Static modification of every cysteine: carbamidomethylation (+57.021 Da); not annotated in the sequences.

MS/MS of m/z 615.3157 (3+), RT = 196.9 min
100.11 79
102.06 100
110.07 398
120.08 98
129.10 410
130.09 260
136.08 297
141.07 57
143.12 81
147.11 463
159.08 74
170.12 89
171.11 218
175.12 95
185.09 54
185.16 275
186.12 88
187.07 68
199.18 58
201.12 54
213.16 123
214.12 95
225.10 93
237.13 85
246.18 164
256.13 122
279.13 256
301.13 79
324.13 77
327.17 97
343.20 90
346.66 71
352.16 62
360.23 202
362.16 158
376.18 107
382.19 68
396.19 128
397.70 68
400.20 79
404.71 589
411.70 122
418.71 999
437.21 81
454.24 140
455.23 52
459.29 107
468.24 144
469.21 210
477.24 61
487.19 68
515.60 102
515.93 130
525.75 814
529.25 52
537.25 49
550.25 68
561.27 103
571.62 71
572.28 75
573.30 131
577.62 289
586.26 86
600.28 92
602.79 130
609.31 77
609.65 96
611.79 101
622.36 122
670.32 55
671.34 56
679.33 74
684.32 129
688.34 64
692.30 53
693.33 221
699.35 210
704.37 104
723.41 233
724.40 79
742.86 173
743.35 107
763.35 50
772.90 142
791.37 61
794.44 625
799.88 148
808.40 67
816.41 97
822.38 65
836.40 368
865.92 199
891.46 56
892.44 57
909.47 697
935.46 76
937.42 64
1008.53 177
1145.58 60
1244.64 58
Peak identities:
147.11 y1 +K
246.18 y2 +V
360.23 y3 +N
459.29 y4 +V
622.36 y5 +Y
794.44 y7 +AT
909.47 y8 +N[Deamidated]
1008.53 y9 +V
1145.58 y10 +H
573.30 y10++
704.37 y12++ +YV
772.90 y13++ +H
515.60 y13+++
865.92 y15++ +GE
577.62 y15+++
171.11 b2 +IG
437.21 b4 +EH
600.28 b5 +Y
699.35 b6 +V
836.40 b7 +H
418.71 b7++
468.24 b8++ +V
525.75 b9++ +N[Deamidated]
561.27 b10++ +A
611.79 b11++ +T
693.33 b12++ +Y
742.86 b13++ +V
799.88 b14++ +N
129.10 y1-H2O
130.09 y1-NH3
343.20 y3-NH3
891.46 y8-H2O
892.44 y8-NH3
602.79 b11-H2O++
684.32 b12-H2O++
791.37 b14-NH3++
143.12 a2
572.28 a5
808.40 a7
609.31 precursor-H2O+++
159.08 int(GE-CO)
186.12 int(VN-CO)
187.07 int(GE)
214.12 int(VN)
237.13 int(VH)
301.13 int(HY)
324.13 int(GEH)
352.16 int(HVN[Deamidated])
400.20 int(HYV)
487.19 int(GEHY)
537.25 int(HYVH)
102.06 Imm-E
110.07 Imm-H
136.08 Imm-Y
515.93 y13+++ isotope
609.65 precursor-H2O+++ isotope
Rank 1: IGEHYVHVN[Deamidated]ATYVNVK (high, 99%)
Modified residues: deamidation on N9
Molecular formula: C84H126N22O25
Error: -0.6 ppm
Explained intensity: 69%
Bonds covered: 15 of 15
Protein match: Hepatocyte growth factor receptor (MET, P08581)
Position in protein: 1345-1360
Protein's organism: Homo sapiens
Residues the ladder does not order: none

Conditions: The biological material was derived from Homo sapiens. Recorded for this sample: extract: multidrug inhibitor bead kinase enrichment; method: 2 m monolithic silica-C18 column, Q Exactive. The technique used to fragment the peptides was HCD.